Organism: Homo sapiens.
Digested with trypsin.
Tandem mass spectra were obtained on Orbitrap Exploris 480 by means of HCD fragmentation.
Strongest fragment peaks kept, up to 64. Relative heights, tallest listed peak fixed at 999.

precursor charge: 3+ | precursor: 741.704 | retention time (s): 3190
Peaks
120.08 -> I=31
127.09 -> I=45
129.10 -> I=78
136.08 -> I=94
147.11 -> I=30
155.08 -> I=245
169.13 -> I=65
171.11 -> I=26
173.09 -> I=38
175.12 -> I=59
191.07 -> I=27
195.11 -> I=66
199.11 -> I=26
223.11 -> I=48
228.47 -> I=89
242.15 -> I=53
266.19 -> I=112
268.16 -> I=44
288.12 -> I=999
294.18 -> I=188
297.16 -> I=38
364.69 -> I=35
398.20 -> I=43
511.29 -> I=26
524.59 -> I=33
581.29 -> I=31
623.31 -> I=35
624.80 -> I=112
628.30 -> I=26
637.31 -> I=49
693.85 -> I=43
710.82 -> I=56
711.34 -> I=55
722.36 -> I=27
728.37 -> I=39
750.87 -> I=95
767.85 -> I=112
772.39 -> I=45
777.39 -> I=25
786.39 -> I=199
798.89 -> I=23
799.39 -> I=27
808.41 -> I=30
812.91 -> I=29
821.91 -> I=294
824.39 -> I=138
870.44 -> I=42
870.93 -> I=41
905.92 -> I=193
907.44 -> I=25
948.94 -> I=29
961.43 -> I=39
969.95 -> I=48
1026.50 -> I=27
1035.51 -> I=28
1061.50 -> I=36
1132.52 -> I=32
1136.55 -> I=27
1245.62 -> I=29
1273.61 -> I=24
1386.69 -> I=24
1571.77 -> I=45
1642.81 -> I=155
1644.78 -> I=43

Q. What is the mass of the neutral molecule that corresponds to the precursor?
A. 2222.090 Da, found by subtracting 1.00728 from the m/z and multiplying the difference by 3.

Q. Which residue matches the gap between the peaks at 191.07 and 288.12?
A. The step is 97.05; proline (P) has residue mass 97.05 and matches it.

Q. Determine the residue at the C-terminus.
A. Aspartate (D).

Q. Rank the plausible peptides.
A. TPAQLAGHMQTHLGGAAPPVPGD [0.99]

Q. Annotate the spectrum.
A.
internal PG-CO	127.09
internal PG	155.08
a2	171.11
y2	191.07
internal PP	195.11
b2	199.11
a3	242.15
y3	288.12
internal PPV	294.18
internal PAQ	297.16
b4	398.20
b5	511.29
y6	581.29
b12-H2O++	628.30
b12++	637.31
b13++	693.85
b14++	722.36
b15++	750.87
b16-H2O++	777.39
b16++	786.39
b17-H2O++	812.91
b17++	821.91
b18++	870.44
b9	907.44
b10	1035.51
b11	1136.55
a12	1245.62
b12	1273.61
b13	1386.69
b16	1571.77
b17	1642.81